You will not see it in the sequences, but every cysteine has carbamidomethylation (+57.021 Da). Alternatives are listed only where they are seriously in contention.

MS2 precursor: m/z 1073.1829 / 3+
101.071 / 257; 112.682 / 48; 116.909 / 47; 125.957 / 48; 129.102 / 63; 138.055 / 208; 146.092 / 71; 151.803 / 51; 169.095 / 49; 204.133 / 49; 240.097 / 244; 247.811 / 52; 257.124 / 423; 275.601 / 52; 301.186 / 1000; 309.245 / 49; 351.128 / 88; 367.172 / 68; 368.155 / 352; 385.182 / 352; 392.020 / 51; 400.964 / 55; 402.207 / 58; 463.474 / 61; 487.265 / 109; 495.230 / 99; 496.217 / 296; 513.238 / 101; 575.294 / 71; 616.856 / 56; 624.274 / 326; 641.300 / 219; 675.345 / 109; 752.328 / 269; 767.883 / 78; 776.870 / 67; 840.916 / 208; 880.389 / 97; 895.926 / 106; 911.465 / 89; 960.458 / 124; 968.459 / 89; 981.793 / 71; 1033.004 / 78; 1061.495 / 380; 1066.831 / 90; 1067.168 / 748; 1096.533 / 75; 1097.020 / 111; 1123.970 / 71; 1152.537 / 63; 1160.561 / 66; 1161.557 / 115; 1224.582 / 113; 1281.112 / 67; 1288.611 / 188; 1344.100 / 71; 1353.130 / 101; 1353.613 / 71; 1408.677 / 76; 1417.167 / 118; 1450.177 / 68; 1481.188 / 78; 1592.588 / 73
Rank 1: QQQQQQQQQQQQQQQQQQHVTSWPGK selected as M+1
Confidence in the match: 90%
PTMs: none
Chemical formula: C132H206N48O47
From protein: Vascular endothelial zinc finger 1 (VEZF1, Q14119)
Position in protein: 337-362
Protein's organism: Homo sapiens
Observed mass: 3216.527 Da (M+1 peak)
Order not shown by the fragments: H19-V20, T21-S22, G25-K26
Peak identities:
y2	204.133
y3	301.186
y4	487.265
y6	675.345
y8	911.465
y16++	968.459
y18++	1096.533
y19++	1160.561
y20++	1224.582
y21++	1288.611
b2	257.124
b3	385.182
b4	513.238
b5	641.300
y1-H2O	129.102
y10-H2O++	575.294
y13-NH3++	767.883
y15-NH3++	895.926
b2-NH3	240.097
b3-H2O	367.172
b3-NH3	368.155
b4-H2O	495.230
b4-NH3	496.217
b5-NH3	624.274
b6-NH3	752.328
b7-NH3	880.389
b23-NH3++	1450.177
a1	101.071
p-H2O+++	1066.831
p-NH3+++	1067.168

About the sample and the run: Sample: Homo sapiens. Recorded for this sample: fraction: 09. The protease used was trypsin. Fragmentation used: HCD.